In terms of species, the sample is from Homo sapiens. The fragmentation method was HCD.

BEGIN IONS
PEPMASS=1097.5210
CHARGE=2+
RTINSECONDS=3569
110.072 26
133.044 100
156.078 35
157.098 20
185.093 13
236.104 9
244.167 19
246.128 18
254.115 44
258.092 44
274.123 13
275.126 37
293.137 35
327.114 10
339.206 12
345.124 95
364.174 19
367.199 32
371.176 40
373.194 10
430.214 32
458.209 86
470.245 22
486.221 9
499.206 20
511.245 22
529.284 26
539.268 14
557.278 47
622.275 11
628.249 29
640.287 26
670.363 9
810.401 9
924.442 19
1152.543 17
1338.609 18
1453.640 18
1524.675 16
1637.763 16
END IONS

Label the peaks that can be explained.
imm C(cam)	133.044
b3	345.124
b4	458.209
b5	557.278
int(PC[Carbamidomethyl])	258.092
int(PC[Carbamidomethyl]I)	371.176
y2-H2O	275.126
y1	156.078
y2	293.137
a4	430.214
y5	640.287
imm H	110.072
a5	529.284
int(PC[Carbamidomethyl]IV)	470.245
y4	511.245
a2	157.098
y3	364.174
y8	924.442
y13	1453.640
int(C[Carbamidomethyl]I-CO)	246.128
y12	1338.609
y10	1152.543
y14	1524.675
y15	1637.763
b5-H2O	539.268
int(C[Carbamidomethyl]I)	274.123
b2	185.093
y5-H2O	622.275
b3-H2O	327.114
int(C[Carbamidomethyl]IV)	373.194
b6	670.363
y7	810.401

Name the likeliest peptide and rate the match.
* SPC[Carbamidomethyl]IVLADADLDNAVEFAHH (prob. 0.99)

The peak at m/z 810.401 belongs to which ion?
Assignment for m/z 810.401: y7, i.e. the last 7 residues (AVEFAHH), charge 1+.

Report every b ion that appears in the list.
b2, b3, b4, b5 and b6.

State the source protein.
Aldehyde dehydrogenase 1A1 (ALDH1A1, P00352), residues 274 to 293.